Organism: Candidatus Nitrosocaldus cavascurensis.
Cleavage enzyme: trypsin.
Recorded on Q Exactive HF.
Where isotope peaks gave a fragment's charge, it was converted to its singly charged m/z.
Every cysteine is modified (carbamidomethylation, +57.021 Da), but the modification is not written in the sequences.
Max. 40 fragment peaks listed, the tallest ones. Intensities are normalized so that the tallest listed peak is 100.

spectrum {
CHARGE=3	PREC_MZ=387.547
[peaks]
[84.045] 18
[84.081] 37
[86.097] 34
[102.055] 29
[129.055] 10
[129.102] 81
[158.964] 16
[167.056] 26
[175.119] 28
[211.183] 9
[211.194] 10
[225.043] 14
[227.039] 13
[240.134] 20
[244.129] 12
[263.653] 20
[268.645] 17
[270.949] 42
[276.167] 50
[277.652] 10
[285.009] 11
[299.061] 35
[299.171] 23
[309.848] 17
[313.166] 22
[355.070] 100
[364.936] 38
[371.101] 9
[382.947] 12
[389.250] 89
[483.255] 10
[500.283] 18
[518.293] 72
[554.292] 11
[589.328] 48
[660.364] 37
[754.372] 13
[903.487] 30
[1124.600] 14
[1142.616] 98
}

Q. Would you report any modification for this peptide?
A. None to report.

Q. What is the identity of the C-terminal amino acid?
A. Arginine, symbol R.

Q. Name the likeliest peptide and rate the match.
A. EKDKAAEITR (99%)

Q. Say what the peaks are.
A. 175.119: y1; 276.167: y2; 389.250: y3; 518.293: y4; 589.328: y5; 660.364: y6; 903.487: y8; 500.283: y4-18; 240.134: b2-18; 483.255: b4-18; 554.292: b5-18; 277.652: b5-18^2; 313.166: b6-18^2; 754.372: b7-18; 102.055: a1; 244.129: int(KD); 84.045: E-18 immonium; 84.081: K-17 immonium; 86.097: L/I immonium